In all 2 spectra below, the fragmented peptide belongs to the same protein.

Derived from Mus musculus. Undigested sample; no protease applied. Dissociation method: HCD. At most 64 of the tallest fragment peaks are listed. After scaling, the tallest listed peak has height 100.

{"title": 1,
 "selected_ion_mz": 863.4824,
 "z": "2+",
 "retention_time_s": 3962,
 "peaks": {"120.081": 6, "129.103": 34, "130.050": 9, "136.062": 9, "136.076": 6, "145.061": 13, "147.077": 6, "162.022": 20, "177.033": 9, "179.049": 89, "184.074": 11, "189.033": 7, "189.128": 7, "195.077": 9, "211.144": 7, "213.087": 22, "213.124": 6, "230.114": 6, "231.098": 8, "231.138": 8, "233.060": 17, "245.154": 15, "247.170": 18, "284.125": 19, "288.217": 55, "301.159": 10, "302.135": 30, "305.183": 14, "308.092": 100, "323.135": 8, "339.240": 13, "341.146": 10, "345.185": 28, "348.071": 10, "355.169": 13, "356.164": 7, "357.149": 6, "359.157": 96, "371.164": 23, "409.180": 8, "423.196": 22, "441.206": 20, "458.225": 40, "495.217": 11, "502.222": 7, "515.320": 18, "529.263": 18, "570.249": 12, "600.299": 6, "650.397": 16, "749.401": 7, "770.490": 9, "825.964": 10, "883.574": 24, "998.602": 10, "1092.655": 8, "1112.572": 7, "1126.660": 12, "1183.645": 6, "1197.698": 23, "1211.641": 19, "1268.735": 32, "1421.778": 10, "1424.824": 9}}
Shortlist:
1. (ac)-STAGVAAQDIRVPLKTG | confident
Annotated peaks:
b4 359.157
b5 458.225
y12 1268.735
b3 302.135
y8 883.574
y11 1197.698
b2-H2O 213.087
b3-H2O 284.125
b12 1211.641
y5 515.320
b6 529.263
y3 305.183
int PLK 339.240
y10 1126.660
y9 998.602
b14 1421.778
b4-H2O 341.146
b16++ 825.964
b1 130.050
y7 770.490
y14 1424.824
b2 231.098
b11 1112.572
int TAG 230.114
a12 1183.645
b7 600.299

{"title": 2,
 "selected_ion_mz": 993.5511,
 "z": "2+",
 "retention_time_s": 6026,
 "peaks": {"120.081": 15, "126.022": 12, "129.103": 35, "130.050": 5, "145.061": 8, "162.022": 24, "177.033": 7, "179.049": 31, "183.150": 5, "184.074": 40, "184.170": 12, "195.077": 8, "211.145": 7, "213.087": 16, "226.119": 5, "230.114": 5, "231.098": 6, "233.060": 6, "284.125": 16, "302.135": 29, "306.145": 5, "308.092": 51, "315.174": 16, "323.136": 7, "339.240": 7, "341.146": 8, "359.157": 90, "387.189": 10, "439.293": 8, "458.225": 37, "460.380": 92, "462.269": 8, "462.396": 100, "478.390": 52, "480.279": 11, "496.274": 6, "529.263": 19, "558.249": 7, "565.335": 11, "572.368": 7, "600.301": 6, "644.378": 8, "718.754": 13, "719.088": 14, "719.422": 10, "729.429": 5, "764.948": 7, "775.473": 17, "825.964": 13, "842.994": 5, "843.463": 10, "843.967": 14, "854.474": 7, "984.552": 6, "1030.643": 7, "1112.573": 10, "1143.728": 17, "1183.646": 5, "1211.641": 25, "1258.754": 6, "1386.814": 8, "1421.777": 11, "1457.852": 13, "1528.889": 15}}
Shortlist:
1. (ac)-STAGVAAQDIRVPLKTGFL | fairly confident
Annotated peaks:
b4 359.157
b5 458.225
b3 302.135
b12 1211.641
b6 529.263
y10 1143.728
y7 775.473
b2-H2O 213.087
b3-H2O 284.125
immonium F 120.081
y14 1528.889
b16++ 825.964
y13 1457.852
y5 565.335
b14 1421.777
b11 1112.573
y12 1386.814
b4-H2O 341.146
int PLKTGF 644.378
y10++ 572.368
y14++ 764.948
y9 1030.643
b17++ 854.474
int PLK 339.240
b7 600.301
b2 231.098
y11 1258.754
parent-H2O++ 984.552
int TGF 306.145
int TAG 230.114
y13++ 729.429
b1 130.050
y16++ 842.994
a12 1183.646

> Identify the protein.
ERBB receptor feedback inhibitor 1 (Errfi1, Q99JZ7).

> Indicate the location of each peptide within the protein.
STAGVAAQDIRVPLKTG (2-18), STAGVAAQDIRVPLKTGFL (2-20).

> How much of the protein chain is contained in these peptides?
The protein has 461 residues and they cover 19 of them (4%).